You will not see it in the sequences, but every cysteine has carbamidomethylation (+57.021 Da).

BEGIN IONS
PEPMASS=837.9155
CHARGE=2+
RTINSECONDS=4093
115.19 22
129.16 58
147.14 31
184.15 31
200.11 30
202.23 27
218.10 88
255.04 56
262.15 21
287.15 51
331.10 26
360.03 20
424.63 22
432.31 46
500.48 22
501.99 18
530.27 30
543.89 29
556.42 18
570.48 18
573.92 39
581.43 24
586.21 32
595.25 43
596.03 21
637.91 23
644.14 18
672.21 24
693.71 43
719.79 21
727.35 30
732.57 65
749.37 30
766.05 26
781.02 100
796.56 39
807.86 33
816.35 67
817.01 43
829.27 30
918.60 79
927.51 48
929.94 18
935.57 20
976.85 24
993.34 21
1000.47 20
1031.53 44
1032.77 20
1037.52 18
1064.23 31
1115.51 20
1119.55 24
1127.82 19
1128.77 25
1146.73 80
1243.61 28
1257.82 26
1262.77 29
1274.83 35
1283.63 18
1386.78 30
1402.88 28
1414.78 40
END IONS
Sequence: [Carbamyl]-ASAQQDLWHYTIAK
Match probability: 0.80
Other contenders: nothing close
Precursor neutral mass: 1673.816 Da
Assignments: 147.14 y1, 218.10 y2, 331.10 y3, 432.31 y4, 595.25 y5, 732.57 y6, 918.60 y7, 1031.53 y8, 1146.73 y9, 573.92 y9 2+, 1274.83 y10, 637.91 y10 2+, 1402.88 y11, 781.02 y13 2+, 115.19 b1, 202.23 b2, 644.14 b6, 1243.61 b10, 129.16 y1-H2O, 200.11 y2-H2O, 184.15 b2-H2O, 255.04 b3-H2O, 829.27 precursor-H2O 2+

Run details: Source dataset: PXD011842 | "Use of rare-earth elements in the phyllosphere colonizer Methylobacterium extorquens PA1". The sample originates from Methylorubrum extorquens PA1. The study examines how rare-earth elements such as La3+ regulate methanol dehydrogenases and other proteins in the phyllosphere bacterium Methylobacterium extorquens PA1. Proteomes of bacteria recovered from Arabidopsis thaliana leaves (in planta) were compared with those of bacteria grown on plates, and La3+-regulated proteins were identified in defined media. Conditions of this sample: strain: PA1; material: bacterial cells. Peptides were produced with trypsin as the protease. Fragmentation by HCD; spectra measured on Orbitrap Fusion. Fragments were measured at unit resolution, so match them within 0.5 m/z.